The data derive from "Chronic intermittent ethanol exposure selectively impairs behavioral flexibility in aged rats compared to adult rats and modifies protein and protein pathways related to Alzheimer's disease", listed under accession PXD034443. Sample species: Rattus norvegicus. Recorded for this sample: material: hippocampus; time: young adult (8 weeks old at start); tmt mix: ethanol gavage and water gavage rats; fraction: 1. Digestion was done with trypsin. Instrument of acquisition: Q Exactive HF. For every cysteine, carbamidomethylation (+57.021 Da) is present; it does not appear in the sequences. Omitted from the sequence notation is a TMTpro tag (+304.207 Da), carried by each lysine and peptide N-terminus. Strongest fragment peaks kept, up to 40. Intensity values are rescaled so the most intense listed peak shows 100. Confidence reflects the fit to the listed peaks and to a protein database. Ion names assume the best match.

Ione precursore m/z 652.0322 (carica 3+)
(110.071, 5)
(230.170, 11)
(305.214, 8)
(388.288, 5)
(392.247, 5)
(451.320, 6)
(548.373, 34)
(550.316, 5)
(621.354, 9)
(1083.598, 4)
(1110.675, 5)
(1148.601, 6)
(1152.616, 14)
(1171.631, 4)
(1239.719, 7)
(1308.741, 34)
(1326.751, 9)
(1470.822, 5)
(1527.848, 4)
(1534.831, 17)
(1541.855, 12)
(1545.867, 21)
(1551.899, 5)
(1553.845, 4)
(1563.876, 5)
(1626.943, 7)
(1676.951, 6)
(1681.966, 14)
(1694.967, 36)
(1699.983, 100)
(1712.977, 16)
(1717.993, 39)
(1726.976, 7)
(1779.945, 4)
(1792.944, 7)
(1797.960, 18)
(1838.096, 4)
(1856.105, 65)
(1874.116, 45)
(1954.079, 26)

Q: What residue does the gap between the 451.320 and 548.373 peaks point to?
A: Delta = 97.053; match: proline (P) (residue mass 97.053).

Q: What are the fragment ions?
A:
* 451.320 = y1 +K
* 548.373 = y2 +P
* 392.247 = b1 +S
* 550.316 = b3 +SA
* 621.354 = b4 +A
* 1110.675 = b6 +GK
* 1239.719 = b7 +E
* 1308.741 = b8-H3PO4
* 1954.079 = p
* 305.214 = tag ion

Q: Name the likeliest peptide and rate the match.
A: SSAAGKES[Phospho]PK
Match confidence: near certain, 99%